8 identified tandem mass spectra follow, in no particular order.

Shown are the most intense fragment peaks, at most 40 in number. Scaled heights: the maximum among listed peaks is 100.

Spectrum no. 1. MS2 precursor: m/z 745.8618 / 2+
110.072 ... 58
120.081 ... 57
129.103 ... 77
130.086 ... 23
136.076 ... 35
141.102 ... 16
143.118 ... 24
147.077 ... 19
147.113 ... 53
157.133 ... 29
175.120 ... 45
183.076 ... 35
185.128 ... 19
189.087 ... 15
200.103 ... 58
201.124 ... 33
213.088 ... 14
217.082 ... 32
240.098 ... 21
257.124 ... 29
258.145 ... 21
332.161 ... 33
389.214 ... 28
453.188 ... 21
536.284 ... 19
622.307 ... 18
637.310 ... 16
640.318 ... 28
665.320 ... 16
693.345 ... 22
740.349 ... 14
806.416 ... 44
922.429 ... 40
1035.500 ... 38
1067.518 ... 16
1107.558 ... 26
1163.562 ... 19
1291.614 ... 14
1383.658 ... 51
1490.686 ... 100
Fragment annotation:
129.103: y1-H2O
200.103: b2
120.081: Imm-F
147.113: y1
922.429: y7
1035.500: y8
183.076: b2-NH3
389.214: y3
130.086: y1-NH3
258.145: y2-NH3
536.284: y4
1163.562: y9
665.320: y5
637.310: y10-H2O²⁺
1291.614: y10
Call: AQQQLEQEFNQK (confident, 99%)

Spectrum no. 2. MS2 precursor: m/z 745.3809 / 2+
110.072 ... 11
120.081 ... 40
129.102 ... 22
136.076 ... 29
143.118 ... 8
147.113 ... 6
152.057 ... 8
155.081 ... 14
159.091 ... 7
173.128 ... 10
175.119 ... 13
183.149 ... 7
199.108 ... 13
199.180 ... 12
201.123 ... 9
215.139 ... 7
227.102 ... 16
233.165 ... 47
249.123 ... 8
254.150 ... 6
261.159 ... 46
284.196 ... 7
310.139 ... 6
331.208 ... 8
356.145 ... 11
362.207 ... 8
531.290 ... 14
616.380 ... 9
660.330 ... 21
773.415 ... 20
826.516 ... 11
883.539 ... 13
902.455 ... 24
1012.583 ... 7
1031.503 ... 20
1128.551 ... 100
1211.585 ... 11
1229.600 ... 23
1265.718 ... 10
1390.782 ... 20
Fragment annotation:
1128.551: y10
233.165: a2
261.159: b2
120.081: Imm-F
902.455: y8
1229.600: y11
660.330: y6
773.415: y7
1031.503: y9
227.102: int PE
531.290: y5
175.119: y1
199.108: int TP
356.145: int PEE
1211.585: y11-H2O
362.207: b3
331.208: y3
249.123: int FT
Call: IFTPEELEAEVGR (confident, 99%)

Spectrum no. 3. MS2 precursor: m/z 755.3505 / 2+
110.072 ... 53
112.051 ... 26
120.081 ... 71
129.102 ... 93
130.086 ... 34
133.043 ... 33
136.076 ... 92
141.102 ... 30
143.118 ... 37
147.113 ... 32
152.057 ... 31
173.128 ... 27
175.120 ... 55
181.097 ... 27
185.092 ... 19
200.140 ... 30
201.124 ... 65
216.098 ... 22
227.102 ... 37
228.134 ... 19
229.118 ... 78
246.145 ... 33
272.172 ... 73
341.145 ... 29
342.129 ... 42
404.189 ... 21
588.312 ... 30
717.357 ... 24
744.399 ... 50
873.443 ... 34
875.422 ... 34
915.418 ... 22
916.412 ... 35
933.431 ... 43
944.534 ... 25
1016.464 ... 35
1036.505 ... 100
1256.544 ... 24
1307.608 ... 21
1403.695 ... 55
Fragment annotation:
229.118: b2
120.081: Imm-F
201.124: a2
175.120: y1
875.422: y8
133.043: Imm-C(cam)
Call: DLC[Carbamidomethyl]FVGEDVDGKR (probable, 90%)

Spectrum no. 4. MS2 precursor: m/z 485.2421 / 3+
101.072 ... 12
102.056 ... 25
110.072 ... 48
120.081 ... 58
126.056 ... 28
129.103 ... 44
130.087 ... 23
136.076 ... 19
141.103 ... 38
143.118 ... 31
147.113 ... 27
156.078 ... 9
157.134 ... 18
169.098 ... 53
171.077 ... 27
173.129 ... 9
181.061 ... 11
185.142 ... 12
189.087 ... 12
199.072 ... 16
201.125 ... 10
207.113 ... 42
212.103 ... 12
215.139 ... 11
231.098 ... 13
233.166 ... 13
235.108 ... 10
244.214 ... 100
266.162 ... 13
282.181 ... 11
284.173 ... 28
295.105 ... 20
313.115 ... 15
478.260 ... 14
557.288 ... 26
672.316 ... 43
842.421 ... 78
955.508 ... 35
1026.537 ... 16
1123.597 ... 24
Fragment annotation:
842.421: y7
169.098: int PA
110.072: Imm-H
129.103: y1-H2O
672.316: y5
141.103: int PA-CO
955.508: y8
284.173: y2
147.113: y1
557.288: y4
102.056: a1
1123.597: y10
130.087: y1-NH3
1026.537: y9
199.072: b2-H2O
313.115: b3-H2O
478.260: y8²⁺
266.162: y2-H2O
189.087: a2
212.103: int NP
282.181: int PAL
Call: ESNPALGIDC[Carbamidomethyl]LHK (confident, 99%)

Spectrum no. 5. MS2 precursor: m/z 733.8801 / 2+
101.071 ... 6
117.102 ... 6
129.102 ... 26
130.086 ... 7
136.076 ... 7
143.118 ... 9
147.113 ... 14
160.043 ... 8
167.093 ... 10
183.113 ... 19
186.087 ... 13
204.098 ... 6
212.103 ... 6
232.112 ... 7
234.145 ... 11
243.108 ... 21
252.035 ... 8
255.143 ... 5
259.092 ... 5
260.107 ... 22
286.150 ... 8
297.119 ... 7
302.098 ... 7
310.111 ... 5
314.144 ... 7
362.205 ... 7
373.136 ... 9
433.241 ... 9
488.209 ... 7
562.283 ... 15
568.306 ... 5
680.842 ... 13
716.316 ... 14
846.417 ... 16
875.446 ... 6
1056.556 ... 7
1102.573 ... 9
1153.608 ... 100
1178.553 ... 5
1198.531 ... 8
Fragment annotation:
1153.608: y10
129.102: y1-H2O
243.108: b3
846.417: y7
147.113: y1
186.087: b2
286.150: a4
130.086: y1-NH3
314.144: b4
297.119: b4-NH3
1056.556: y9
101.071: Imm-Q
568.306: y10-H2O²⁺
Call: GQGAPPLPESEKEK (probable, 90%)

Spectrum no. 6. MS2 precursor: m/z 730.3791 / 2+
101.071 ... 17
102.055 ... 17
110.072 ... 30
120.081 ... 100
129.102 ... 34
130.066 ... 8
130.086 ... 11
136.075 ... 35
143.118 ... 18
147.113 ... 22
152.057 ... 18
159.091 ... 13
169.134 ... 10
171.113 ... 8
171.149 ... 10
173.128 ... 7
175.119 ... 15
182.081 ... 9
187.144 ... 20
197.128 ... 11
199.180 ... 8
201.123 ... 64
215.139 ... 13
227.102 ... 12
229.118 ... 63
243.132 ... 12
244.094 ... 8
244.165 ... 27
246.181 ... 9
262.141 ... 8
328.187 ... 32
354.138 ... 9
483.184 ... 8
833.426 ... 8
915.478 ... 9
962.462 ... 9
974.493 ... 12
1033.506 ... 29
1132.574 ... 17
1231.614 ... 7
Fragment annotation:
201.123: a2
229.118: b2
129.102: y1-H2O
328.187: b3
1033.506: y9
147.113: y1
1132.574: y10
102.055: Imm-E
130.086: y1-NH3
962.462: y8
262.141: y2
833.426: y7
Call: DIVVAETLEDLDK (confident, 99%)

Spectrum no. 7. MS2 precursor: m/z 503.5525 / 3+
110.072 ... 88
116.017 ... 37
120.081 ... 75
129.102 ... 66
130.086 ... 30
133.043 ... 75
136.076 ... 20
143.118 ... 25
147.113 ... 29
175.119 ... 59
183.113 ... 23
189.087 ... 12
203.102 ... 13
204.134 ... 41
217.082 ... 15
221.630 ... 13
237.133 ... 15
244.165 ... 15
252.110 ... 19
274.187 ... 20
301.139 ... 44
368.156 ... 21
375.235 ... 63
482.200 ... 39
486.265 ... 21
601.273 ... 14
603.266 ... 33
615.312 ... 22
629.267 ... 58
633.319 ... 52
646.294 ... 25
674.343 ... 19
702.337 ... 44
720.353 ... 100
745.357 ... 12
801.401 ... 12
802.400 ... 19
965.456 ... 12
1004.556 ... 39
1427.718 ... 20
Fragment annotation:
720.353: y6
110.072: Imm-H
133.043: Imm-C(cam)
120.081: Imm-F
375.235: y3
175.119: y1
629.267: b5
633.319: y5
702.337: y6-H2O
482.200: b4
615.312: y5-H2O
486.265: y4-H2O
368.156: b3
274.187: y2
252.110: int HN
217.082: int SE
601.273: a5
203.102: a2
189.087: int SE-CO
Call: TEHNFC[Carbamidomethyl]SEETVR (confident, 99%)

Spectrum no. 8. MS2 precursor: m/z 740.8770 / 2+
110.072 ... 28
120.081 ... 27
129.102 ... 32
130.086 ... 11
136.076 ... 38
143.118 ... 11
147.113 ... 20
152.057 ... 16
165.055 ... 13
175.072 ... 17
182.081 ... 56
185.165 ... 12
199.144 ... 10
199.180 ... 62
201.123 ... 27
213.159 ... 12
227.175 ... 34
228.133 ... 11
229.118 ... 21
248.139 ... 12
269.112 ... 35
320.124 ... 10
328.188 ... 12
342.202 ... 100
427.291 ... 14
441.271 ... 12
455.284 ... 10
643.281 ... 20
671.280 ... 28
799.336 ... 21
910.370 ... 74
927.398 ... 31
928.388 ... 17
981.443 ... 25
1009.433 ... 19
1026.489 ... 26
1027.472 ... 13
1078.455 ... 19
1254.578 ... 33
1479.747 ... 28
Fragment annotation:
342.202: b3
910.370: y7-NH3
199.180: a2
136.076: Imm-Y
227.175: b2
1254.578: y10
129.102: y1-H2O
927.398: y7
671.280: y5
201.123: int LD-CO
229.118: int LD
799.336: y6
147.113: y1
1009.433: y8-NH3
427.291: a4
185.165: int LV-CO
441.271: int LDLV
213.159: int LV
328.188: int DLV
228.133: int VQ
130.086: y1-NH3
455.284: b4
Call: LLDLVQQSC[Carbamidomethyl]NYK (confident, 99%)

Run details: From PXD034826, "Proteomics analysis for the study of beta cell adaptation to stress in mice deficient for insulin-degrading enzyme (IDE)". The biological material was derived from Mus musculus. enzyme=trypsin. Recorded on timsTOF. The software merged each recognised isotope cluster into one peak at charge 1.